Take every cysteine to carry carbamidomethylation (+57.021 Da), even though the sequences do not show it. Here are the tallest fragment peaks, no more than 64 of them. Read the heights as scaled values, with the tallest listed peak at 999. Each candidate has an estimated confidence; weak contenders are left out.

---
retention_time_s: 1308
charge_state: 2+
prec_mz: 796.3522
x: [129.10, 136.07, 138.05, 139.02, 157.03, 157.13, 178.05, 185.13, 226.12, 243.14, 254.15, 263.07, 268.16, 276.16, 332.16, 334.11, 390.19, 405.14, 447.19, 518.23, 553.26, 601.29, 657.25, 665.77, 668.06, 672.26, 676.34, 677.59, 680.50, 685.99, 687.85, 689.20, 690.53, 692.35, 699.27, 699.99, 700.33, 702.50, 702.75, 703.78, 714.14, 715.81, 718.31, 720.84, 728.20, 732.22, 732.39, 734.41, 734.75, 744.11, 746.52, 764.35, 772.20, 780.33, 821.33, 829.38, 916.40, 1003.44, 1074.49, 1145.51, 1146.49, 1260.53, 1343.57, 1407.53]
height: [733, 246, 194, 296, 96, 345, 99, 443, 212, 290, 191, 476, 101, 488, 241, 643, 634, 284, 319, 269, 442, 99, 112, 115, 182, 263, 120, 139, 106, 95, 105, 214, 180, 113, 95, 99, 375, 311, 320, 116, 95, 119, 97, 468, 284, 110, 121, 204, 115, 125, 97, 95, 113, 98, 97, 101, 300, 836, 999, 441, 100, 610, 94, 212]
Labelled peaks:
  136.07 immonium Y
  157.13 a2
  185.13 b2
  243.14 int(NK)
  263.07 int(M(ox)D)
  268.16 b3-CH4SO
  276.16 y2
  332.16 b3
  334.11 int(AM(ox)D)
  390.19 y3
  447.19 b4
  518.23 b5
  553.26 y4
  700.33 y5
  764.35 parent-CH4SO++
  829.38 y6
  916.40 y7
  1003.44 y8
  1074.49 y9
  1145.51 y10
  1260.53 y11
  1343.57 y12-CH4SO
Sequence: LAM(ox)DAASSEFYNKE
How sure: 99%
Formula: C68H102N16O26S | Calculated mass: 1590.6872 Da | Share of listed intensity explained: 54% | Cleavages seen: 11 of 13 | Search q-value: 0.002 | Protein's organism: Bacillus subtilis | Specificity: one end was not made by the enzyme

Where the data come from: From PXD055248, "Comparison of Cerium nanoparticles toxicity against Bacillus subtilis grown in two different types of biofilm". Material from Bacillus subtilis was analysed. Cell pellets lysed in urea/CTAB buffer, proteins embedded in photopolymerised polyacrylamide plugs, reduced, alkylated, in-gel trypsin digestion; nanoLC C18 (nanoACQUITY) coupled to Q Exactive Plus, positive mode, top-10 data-dependent HCD. Experimental condition: strain: NCIB3610. Proteins were cut into peptides with trypsin.